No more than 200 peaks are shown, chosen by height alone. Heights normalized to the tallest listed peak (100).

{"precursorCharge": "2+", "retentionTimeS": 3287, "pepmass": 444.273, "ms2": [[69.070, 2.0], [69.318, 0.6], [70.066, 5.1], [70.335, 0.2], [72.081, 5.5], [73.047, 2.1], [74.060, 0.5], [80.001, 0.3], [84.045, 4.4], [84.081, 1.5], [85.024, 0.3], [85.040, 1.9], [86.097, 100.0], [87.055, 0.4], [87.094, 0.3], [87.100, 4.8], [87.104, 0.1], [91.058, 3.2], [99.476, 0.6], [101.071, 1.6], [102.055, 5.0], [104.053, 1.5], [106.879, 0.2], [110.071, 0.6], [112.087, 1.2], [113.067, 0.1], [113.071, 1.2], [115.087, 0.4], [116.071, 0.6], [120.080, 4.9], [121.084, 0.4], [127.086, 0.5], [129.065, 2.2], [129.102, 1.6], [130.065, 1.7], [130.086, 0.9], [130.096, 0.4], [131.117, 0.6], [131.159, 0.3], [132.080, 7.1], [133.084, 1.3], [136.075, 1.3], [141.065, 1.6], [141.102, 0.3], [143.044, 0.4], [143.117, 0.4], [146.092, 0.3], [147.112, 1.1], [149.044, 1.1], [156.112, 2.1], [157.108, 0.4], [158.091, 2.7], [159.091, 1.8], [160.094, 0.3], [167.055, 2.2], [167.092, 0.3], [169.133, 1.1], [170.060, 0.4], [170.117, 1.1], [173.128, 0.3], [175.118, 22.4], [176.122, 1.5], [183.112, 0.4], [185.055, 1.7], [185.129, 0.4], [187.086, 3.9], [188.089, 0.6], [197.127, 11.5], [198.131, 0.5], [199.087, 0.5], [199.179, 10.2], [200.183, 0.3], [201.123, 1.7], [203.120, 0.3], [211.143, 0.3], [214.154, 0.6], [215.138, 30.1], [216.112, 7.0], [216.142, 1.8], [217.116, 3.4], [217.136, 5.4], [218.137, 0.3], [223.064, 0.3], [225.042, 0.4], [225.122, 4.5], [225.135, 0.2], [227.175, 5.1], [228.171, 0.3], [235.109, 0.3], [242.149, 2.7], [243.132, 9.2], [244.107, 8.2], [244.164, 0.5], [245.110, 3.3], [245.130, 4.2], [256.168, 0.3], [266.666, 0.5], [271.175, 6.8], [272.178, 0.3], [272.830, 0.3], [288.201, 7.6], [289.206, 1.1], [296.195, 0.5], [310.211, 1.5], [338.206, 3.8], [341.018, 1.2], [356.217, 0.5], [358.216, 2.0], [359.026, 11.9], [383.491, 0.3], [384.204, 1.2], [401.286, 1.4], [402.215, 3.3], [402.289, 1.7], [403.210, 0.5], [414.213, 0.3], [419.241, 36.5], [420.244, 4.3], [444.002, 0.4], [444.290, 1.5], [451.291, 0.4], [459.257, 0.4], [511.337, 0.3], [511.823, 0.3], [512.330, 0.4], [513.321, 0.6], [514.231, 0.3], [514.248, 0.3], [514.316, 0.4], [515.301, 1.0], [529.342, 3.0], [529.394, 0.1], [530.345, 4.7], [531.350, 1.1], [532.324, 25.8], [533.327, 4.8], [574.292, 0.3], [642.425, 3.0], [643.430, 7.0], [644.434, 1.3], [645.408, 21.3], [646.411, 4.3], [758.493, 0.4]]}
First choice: ELLIMIR, probability 99%
Molecular formula: C40H74N10O10S | Explained intensity: 68% | Cleavages seen: 6 of 6 | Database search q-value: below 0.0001 | Neutral mass: 886.531 Da
Assignments: 84.045 (immonium E-H2O); 86.097 (immonium L/I); 87.100 (immonium L/I isotope); 102.055 (a1); 104.053 (immonium M); 112.087 (immonium R-NH3); 157.108 (y1-H2O); 158.091 (y1-NH3); 175.118 (y1); 176.122 (y1 isotope); 199.179 (int. LL-CO); 200.183 (int. LL-CO isotope); 215.138 (a2); 216.142 (a2 isotope); 217.136 (int. IM-CO); 218.137 (int. IM-CO isotope); 225.122 (b2-H2O); 227.175 (int. LL); 243.132 (b2); 245.130 (int. IM); 266.666 (y4^2); 271.175 (y2-NH3); 272.178 (y2-NH3 isotope); 288.201 (y2); 289.206 (y2 isotope); 338.206 (b3-H2O); 356.217 (b3); 358.216 (int. LIM); 402.215 (y3-NH3); 419.241 (y3); 420.244 (y3 isotope); 451.291 (b4-H2O); 514.316 (y4-H2O); 515.301 (y4-NH3); 532.324 (y4); 533.327 (y4 isotope); 645.408 (y5); 646.411 (y5 isotope); 758.493 (y6)

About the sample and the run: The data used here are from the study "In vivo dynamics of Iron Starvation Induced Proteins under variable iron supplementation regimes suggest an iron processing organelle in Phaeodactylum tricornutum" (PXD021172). In terms of species, the sample is from Phaeodactylum tricornutum. Sample conditions: material: cells. The digesting enzyme was trypsin. Acquired on Q Exactive Plus.